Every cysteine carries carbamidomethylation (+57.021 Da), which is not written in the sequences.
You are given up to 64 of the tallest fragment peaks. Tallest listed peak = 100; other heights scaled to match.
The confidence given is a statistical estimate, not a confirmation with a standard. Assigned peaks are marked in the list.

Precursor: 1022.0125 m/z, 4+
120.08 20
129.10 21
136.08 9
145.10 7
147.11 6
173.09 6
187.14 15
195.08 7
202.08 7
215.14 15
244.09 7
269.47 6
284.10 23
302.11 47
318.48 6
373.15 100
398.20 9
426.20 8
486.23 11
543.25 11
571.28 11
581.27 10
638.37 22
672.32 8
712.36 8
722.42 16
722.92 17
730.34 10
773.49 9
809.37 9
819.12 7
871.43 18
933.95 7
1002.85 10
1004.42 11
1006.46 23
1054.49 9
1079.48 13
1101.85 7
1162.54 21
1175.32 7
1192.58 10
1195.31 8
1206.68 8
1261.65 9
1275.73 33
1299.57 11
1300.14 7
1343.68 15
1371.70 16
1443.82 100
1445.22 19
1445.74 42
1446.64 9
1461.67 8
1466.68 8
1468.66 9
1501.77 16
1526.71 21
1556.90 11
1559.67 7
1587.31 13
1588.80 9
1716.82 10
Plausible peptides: unidentified
Measured neutral mass: 4084.021 Da

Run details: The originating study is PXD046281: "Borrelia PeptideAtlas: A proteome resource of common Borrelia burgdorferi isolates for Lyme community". The origin of the sample is Borreliella burgdorferi.